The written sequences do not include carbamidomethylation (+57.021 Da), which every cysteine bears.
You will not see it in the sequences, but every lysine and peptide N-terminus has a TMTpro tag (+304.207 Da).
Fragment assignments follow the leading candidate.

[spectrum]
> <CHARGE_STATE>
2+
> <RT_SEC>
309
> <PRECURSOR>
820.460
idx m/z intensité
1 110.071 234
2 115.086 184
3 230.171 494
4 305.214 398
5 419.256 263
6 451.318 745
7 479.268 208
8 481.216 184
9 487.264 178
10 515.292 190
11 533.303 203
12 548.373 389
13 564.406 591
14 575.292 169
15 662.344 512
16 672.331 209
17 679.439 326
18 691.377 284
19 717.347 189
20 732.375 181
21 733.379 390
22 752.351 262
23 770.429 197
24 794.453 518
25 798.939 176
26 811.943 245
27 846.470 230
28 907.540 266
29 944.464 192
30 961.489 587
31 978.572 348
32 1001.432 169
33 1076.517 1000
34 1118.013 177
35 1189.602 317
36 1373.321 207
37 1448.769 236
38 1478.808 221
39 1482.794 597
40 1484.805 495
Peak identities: [(305.214, "intact tag"), (419.256, "b1"), (451.318, "y1"), (515.292, "b2-H2O"), (533.303, "b2"), (564.406, "y2"), (662.344, "b3"), (679.439, "y3"), (733.379, "b4"), (794.453, "y4"), (811.943, "precursor-NH3 2+"), (846.470, "b5"), (907.540, "y5"), (944.464, "b6-NH3"), (961.489, "b6"), (978.572, "y6"), (1076.517, "b7"), (1189.602, "b8")]
Proposed peptide: NNEALDDLK - firm
Elemental formula: C58[13C]14H120N14[15N]4O24
Share of listed intensity explained: 56%
Neutral mass: 1638.905 Da

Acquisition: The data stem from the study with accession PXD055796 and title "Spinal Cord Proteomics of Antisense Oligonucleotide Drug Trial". Taxonomy: Homo sapiens. The sample: run type: fraction series; material: spinal cord tissue; extract: high-pH reversed-phase peptide fraction; fraction: 54. Proteins were subjected to digestion with trypsin. Instrument: Orbitrap Astral, HCD.